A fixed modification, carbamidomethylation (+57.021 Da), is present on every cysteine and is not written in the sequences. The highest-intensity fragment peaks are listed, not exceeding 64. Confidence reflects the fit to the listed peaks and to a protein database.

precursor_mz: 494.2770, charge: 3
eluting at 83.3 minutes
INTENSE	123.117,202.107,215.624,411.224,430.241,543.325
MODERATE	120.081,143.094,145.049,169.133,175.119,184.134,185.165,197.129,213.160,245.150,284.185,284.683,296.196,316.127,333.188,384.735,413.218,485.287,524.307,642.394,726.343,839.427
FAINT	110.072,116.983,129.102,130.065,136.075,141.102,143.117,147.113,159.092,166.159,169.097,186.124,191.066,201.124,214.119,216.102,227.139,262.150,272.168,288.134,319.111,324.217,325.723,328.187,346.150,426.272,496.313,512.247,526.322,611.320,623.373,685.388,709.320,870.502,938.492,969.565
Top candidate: WEPVVDIVIPASR
Assignment confidence: 0.99
Modified residues: none; Molecular formula: C69H109N17O19; Matched intensity: 62%; Backbone bonds with an ion: 10 of 12; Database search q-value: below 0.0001
Fragment ions: 175.12 y1 | 262.15 y2 | 333.19 y3 | 430.24 y4 | 215.62 y4²⁺ | 543.33 y5 | 272.17 y5²⁺ | 642.39 y6 | 870.50 y8 | 969.57 y9 | 485.29 y9²⁺ | 316.13 b2 | 512.25 b4 | 611.32 b5 | 726.34 b6 | 839.43 b7 | 938.49 b8 | 413.22 y4-NH3 | 288.13 a2 | 141.10 PA-CO internal | 169.10 PA internal | 169.13 PV-CO internal | 185.17 IV-CO internal | 197.13 PV internal | 213.16 IV internal | 296.20 PVV internal | 328.19 VDI internal | 411.22 PVVD internal | 524.31 PVVDI internal | 623.37 PVVDIV internal | 159.09 imm. W

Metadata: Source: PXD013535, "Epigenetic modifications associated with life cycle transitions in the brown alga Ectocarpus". Source organism: Ectocarpus siliculosus. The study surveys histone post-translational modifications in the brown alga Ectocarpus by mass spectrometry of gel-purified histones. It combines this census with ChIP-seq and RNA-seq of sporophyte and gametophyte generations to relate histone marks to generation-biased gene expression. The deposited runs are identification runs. Conditions of this sample: strain: Ec32; material: histones from isolated nuclei; extract: acid-extracted histones, SDS-PAGE gel band, protease digest. Proteins were cut into peptides with trypsin. Instrument and fragmentation method: Q Exactive HF-X, HCD.